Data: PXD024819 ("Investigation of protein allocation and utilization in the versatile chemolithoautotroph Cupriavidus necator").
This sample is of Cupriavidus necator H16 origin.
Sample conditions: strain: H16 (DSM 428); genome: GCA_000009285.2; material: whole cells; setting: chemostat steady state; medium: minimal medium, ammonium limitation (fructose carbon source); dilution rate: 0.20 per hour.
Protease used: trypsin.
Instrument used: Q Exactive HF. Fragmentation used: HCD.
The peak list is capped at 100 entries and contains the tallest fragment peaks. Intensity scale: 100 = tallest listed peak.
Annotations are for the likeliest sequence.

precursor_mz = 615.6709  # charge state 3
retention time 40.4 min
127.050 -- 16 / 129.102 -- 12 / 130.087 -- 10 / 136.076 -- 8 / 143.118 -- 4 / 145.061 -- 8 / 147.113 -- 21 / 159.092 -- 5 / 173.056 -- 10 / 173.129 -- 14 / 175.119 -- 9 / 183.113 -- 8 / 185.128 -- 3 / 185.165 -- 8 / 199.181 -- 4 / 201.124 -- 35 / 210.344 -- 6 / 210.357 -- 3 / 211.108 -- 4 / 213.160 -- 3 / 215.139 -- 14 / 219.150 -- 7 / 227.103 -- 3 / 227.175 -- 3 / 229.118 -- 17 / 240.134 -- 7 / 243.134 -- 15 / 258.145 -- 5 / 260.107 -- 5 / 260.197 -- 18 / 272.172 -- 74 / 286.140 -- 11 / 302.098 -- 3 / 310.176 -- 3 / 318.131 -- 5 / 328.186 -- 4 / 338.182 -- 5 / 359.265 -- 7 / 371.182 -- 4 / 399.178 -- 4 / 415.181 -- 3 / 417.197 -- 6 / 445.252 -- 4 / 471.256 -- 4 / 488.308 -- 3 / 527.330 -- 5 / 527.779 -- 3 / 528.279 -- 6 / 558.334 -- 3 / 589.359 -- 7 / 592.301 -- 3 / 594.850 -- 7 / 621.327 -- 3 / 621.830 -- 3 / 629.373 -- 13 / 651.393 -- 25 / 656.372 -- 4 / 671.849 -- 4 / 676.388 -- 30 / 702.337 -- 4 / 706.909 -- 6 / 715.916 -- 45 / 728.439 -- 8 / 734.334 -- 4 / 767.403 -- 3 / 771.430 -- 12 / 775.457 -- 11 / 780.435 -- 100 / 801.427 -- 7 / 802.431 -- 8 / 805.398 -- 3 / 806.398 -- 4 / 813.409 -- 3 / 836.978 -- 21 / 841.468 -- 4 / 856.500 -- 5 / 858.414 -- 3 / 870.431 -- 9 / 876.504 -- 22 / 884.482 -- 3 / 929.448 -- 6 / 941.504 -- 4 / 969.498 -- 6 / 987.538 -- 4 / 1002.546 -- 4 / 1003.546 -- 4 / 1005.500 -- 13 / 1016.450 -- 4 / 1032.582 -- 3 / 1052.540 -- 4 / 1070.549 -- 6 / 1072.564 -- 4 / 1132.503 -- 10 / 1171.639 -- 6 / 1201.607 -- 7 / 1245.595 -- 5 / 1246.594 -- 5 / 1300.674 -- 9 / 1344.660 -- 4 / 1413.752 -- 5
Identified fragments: y(1)-18 129.102 | y(1)-17 130.087 | a(2) 145.061 | y(1) 147.113 | b(2) 173.056 | int VT-28 173.129 | int VT-18 183.113 | int VI-28 185.165 | int VT 201.124 | int VI 213.160 | int DI 229.118 | a(3) 258.145 | y(2) 260.197 | b(3) 286.140 | int STE 318.131 | y(3) 359.265 | b(4) 415.181 | int VSTE 417.197 | y(4) 488.308 | int EEIR 528.279 | y(5) 589.359 | y(11)^2 594.850 | y(12)^2 651.393 | y(6) 676.388 | y(13)-18^2 706.909 | y(13)^2 715.916 | y(14)-18^2 771.430 | y(7) 775.457 | y(14)^2 780.435 | b(7) 813.409 | y(15)^2 836.978 | b(8) 870.431 | y(8) 876.504 | a(9) 941.504 | b(9) 969.498 | b(10)-18 1052.540 | b(10) 1070.549
Proposed peptide: GDIEEIRGVTVSTEVIK
Assignment confidence: 99%
Mods: none
Calculated monoisotopic mass: 1843.9891 Da
Matched intensity: 56%
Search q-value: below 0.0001
Protein match: Putative transcriptional regulator (Ypuh-like) (scpB, Q0K9B5)
Location: 107-123
Species: Cupriavidus necator
Neutral mass: 1843.991 Da
Order taken from the database: G1-D2
Likely co-fragmented peptide: EIMQVALAQAR/2 at m/z 615.34, with y(1) 175.119 | b(2) 243.134 | y(4) 445.252 | y(5) 558.334 | y(6) 629.373 | y(7) 728.439 | y(8) 856.500 | y(9) 987.538